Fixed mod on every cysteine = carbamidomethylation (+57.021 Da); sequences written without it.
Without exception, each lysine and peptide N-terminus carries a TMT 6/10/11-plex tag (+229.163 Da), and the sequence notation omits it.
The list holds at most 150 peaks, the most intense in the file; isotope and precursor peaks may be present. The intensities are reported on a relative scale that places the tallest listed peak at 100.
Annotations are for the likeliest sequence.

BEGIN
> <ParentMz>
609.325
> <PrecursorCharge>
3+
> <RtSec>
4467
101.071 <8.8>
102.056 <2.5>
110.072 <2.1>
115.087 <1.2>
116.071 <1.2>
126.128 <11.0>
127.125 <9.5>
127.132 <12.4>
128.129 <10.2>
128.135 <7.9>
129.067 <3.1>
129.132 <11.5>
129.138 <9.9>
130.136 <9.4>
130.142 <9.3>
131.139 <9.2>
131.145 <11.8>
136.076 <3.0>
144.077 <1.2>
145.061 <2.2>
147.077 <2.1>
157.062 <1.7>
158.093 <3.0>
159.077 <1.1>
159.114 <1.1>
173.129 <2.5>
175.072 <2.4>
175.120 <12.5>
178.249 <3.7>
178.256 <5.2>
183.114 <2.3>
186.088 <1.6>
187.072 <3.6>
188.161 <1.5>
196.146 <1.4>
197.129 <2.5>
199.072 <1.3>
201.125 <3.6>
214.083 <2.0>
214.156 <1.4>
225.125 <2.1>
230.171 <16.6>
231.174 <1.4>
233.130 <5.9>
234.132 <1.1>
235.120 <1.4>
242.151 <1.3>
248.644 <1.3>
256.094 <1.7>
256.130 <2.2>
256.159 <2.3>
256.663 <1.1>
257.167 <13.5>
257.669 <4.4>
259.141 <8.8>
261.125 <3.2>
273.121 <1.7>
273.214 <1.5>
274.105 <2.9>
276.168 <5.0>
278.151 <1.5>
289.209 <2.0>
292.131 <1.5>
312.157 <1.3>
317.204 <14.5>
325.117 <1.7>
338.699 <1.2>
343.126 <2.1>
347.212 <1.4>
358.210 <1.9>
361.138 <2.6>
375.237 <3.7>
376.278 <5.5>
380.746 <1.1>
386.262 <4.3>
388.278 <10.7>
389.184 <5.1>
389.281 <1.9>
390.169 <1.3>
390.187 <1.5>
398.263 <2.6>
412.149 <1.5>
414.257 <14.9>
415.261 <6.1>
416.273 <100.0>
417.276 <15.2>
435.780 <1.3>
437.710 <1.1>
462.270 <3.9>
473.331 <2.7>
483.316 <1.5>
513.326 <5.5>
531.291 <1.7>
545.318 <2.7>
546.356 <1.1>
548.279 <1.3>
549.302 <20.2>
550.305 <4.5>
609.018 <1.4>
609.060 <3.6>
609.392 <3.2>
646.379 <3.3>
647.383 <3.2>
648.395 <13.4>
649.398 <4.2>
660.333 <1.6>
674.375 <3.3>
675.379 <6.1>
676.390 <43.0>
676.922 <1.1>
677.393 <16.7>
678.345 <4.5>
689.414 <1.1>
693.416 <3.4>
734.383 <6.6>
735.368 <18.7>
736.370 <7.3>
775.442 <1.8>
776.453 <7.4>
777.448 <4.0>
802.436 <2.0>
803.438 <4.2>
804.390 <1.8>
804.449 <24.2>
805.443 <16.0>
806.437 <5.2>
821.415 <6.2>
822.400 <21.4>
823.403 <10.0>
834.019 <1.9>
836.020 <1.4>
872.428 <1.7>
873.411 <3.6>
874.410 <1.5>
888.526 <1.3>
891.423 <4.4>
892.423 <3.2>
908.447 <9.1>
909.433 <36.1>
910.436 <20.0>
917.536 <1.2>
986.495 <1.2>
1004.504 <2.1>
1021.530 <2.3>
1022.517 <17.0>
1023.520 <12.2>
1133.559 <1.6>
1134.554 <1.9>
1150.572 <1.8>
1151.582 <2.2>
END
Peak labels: 416.273 (b2); 676.390 (b4); 909.433 (y9); 804.449 (b5); 822.400 (y8); 549.302 (y5); 910.436 (y9 isotope); 735.368 (y7); 1022.517 (y10); 677.393 (b4 isotope); 230.171 (intact tag); 417.276 (b2 isotope); 317.204 (b1); 648.395 (a4); 175.120 (y1); 127.132 (reporter); 1023.520 (y10 isotope); 131.145 (reporter); 129.132 (reporter); 126.128 (reporter); 388.278 (a2); 128.129 (reporter); 823.403 (y8 isotope); 129.138 (reporter); 127.125 (reporter); 130.136 (reporter); 130.142 (reporter); 131.139 (reporter); 101.071 (imm. Q); 259.141 (y2-NH3); 128.135 (reporter); 776.453 (a5); 736.370 (y7 isotope); 233.130 (internal PY-CO); 513.326 (b3); 389.184 (internal PYQ); 276.168 (y2); 550.305 (y5 isotope); 678.345 (y6); 891.423 (y9-H2O); 649.398 (a4 isotope); 462.270 (y4); 375.237 (y3); 187.072 (internal GQ[Deamidated]); 201.125 (internal LS); 261.125 (internal PY); 892.423 (y9-H2O isotope); 136.076 (imm. Y); 158.093 (y1-NH3); 274.105 (internal SGQ[Deamidated]); 398.263 (b2-H2O); 361.138 (internal SSGQ[Deamidated]); 173.129 (internal LS-CO); 197.129 (internal VP); 175.072 (internal SS); 183.114 (internal LS-H2O); 1151.582 (y11 isotope); 145.061 (internal SG); 1004.504 (y10-H2O); 147.077 (internal SS-CO); 289.209 (a1); 1134.554 (y11-NH3 isotope); 389.281 (a2 isotope); 358.210 (y3-NH3); 804.390 (y8-H2O); 1150.572 (y11); 157.062 (internal SS-H2O); 531.291 (y5-H2O); 256.094 (internal SGQ[Deamidated]-H2O); 1133.559 (y11-NH3); 660.333 (y6-H2O); 390.187 (internal PYQ isotope); 292.131 (internal YQ); 214.156 (internal QL-CO); 231.174 (intact tag isotope); 242.151 (internal QL); 917.536 (b6); 159.077 (internal GQ[Deamidated]-CO); 234.132 (internal PY-CO isotope)
Candidate: SVPYQLSSGQ[Deamidated]SSVTR
Probability correct: 99%
Modifications: deamidation on Q10
Molecular formula: C75[13C]4H129N20[15N]O28
Calculated mass: 1824.9420 Da
Bonds covered: 14 of 14
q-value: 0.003
Protein match: Putative cell wall binding repeat 2-containing protein (Dhaf_4483, B8FWI6)
Residues: 689-703
Taxon: Desulfitobacterium hafniense
Observed mass: 1824.953 Da

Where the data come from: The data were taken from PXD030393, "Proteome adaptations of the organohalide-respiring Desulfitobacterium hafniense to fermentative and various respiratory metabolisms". The material is from Desulfitobacterium hafniense DCB-2. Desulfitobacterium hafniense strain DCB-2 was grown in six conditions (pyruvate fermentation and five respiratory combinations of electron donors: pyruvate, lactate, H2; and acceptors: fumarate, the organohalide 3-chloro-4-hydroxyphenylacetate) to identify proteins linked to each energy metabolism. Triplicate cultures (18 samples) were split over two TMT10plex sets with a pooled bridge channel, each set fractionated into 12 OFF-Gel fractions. Cleavage enzyme: trypsin. Mass spectrometer Orbitrap Fusion Lumos, fragmentation HCD.